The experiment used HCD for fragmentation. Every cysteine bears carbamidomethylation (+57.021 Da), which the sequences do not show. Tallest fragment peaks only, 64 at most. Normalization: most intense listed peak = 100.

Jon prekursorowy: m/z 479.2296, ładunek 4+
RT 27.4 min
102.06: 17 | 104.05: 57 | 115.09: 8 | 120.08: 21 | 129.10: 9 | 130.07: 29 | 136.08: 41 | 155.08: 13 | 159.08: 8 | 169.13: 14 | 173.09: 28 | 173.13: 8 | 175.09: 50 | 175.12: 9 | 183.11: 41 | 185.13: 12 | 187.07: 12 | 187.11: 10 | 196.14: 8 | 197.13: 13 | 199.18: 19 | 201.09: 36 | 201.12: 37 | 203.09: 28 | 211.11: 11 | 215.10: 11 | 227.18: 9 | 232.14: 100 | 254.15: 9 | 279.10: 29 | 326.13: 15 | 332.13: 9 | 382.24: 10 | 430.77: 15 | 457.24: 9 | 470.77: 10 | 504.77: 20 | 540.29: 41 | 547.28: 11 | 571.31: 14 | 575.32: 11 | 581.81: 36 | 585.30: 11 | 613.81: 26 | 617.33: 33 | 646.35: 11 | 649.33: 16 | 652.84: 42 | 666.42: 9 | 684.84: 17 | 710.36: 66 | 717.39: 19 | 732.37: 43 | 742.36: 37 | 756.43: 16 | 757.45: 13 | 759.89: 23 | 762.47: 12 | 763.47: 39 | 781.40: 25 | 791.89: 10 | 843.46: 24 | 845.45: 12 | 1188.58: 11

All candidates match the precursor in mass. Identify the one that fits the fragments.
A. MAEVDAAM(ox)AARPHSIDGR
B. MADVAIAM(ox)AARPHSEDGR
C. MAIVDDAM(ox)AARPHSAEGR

A, MAEVDAAM(ox)AARPHSIDGR. The counts of b and y ions that match are 13 for A, 3 for B and 3 for C.

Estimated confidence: 99%
Assigned peaks: {"102.06": "imm(E)", "104.05": "imm(M)", "175.09": "a2", "175.12": "y1", "203.09": "b2", "232.14": "y2", "332.13": "b3", "504.77": "y9²⁺", "540.29": "y10²⁺", "547.28": "y5", "581.81": "y11-CH4SO²⁺", "613.81": "y11²⁺", "617.33": "y12-CH4SO²⁺", "649.33": "y12²⁺", "652.84": "y13-CH4SO²⁺", "684.84": "y13²⁺", "710.36": "y14-CH4SO²⁺", "742.36": "y14²⁺", "759.89": "y15-CH4SO²⁺", "781.40": "y7", "791.89": "y15²⁺"}